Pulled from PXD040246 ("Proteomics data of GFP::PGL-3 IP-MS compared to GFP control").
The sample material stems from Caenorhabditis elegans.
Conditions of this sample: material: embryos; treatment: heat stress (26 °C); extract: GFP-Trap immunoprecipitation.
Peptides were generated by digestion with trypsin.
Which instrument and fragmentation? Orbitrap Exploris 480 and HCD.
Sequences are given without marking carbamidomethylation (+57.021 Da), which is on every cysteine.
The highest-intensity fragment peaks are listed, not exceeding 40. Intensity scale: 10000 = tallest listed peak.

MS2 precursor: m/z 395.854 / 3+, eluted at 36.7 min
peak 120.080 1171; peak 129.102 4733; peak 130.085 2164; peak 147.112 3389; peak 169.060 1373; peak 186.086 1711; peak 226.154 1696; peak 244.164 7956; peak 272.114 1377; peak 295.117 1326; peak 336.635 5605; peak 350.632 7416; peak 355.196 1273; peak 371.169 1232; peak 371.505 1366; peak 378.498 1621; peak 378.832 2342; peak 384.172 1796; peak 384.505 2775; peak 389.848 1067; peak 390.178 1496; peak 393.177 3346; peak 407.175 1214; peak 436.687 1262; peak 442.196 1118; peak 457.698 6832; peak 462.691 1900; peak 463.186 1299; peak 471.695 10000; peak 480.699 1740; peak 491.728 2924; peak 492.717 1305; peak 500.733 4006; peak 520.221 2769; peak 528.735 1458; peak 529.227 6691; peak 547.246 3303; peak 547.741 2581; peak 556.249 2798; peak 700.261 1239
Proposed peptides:
1. GQVTFELEPK with a calcium ion in place of two protons (+37.947 Da) (unlocalised) (prob. 0.40)
Precursor neutral mass: 1184.540 Da
Fragment matches:
peak 120.080 1171 <immonium F>; peak 129.102 4733 <y1-H2O>; peak 130.085 2164 <y1-NH3>; peak 147.112 3389 <y1>; peak 169.060 1373 <b2-NH3>; peak 186.086 1711 <b2>; peak 226.154 1696 <y2-H2O>; peak 244.164 7956 <y2>; peak 272.114 1377 <?>; peak 295.117 1326 <?>; peak 336.635 5605 <?>; peak 350.632 7416 <?>; peak 355.196 1273 <y3-H2O>; peak 371.169 1232 <?>; peak 371.505 1366 <?>; peak 378.498 1621 <?>; peak 378.832 2342 <?>; peak 384.172 1796 <?>; peak 384.505 2775 <?>; peak 389.848 1067 <p-H2O^3+>; peak 390.178 1496 <p-NH3^3+>; peak 393.177 3346 <?>; peak 407.175 1214 <?>; peak 436.687 1262 <?>; peak 442.196 1118 <y7-H2O^2+>; peak 457.698 6832 <?>; peak 462.691 1900 <?>; peak 463.186 1299 <?>; peak 471.695 10000 <?>; peak 480.699 1740 <?>; peak 491.728 2924 <y8-H2O^2+>; peak 492.717 1305 <?>; peak 500.733 4006 <y8^2+>; peak 520.221 2769 <?>; peak 528.735 1458 <?>; peak 529.227 6691 <?>; peak 547.246 3303 <?>; peak 547.741 2581 <?>; peak 556.249 2798 <y9-NH3^2+>; peak 700.261 1239 <b6>